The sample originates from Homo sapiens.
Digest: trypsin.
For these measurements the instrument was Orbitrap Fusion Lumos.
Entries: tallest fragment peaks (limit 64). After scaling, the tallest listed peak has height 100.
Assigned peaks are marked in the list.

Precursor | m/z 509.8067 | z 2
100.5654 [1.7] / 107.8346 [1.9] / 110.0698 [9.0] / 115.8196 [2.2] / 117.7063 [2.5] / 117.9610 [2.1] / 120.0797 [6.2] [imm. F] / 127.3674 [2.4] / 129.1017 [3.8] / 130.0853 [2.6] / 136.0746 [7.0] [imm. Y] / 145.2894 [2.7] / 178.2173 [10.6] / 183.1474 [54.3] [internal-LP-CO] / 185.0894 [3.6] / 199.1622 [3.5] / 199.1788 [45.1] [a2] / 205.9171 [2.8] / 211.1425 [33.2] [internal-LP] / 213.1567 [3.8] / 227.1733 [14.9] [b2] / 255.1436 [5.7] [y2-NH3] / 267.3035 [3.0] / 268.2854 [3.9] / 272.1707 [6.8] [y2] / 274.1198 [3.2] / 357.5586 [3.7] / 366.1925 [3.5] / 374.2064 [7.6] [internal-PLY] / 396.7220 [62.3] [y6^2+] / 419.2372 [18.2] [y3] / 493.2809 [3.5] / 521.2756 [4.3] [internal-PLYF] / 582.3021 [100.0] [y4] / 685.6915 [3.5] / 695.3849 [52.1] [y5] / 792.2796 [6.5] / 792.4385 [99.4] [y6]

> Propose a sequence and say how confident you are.
LLPLYFPR (0.99)

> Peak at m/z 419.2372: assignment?
Peak at m/z 419.2372, assigned y3: the last 3 residues (FPR), charge 1+.

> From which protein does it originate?
Ganglioside-induced differentiation-associated protein 2 (GDAP2, Q9NXN4), residues 218 to 225.